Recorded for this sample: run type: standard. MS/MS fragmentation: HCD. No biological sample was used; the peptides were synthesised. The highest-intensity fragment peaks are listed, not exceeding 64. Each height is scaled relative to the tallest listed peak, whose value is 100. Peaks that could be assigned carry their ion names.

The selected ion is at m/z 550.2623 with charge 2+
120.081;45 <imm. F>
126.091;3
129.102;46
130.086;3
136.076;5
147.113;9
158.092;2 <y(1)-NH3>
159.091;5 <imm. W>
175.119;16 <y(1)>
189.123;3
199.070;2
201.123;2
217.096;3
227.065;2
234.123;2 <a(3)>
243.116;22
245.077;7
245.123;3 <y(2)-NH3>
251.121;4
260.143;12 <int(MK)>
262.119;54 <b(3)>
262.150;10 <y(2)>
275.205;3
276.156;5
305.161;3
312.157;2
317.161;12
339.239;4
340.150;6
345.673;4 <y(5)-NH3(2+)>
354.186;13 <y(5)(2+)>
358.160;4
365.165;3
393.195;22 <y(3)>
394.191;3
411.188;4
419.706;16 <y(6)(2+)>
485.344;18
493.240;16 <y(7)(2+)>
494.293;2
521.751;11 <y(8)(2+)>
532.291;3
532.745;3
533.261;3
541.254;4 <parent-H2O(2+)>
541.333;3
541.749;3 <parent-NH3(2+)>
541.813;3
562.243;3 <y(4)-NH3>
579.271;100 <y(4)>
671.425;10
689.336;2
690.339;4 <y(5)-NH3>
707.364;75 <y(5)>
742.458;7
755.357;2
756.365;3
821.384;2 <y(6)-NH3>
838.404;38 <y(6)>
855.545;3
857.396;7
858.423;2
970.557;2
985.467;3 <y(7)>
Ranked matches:
* GGFMKWMSR: confident, 99%
Modifications: none | Elemental formula: C49H74N14O11S2 | Theoretical neutral mass: 1098.5103 Da | Precursor mass error: -0.2 ppm | Explained intensity: 66% | Measured neutral mass: 1098.510 Da | Residues the ladder does not order: none
Likely interfering peptide: EDLAWPLKK (2+, m/z 550.31): y(1) (147.113) | b(2) (245.077) | y(2) (275.205) | b(3) (358.160) | y(4) (485.344) | y(5) (671.425) | y(6) (742.458) | y(7) (855.545)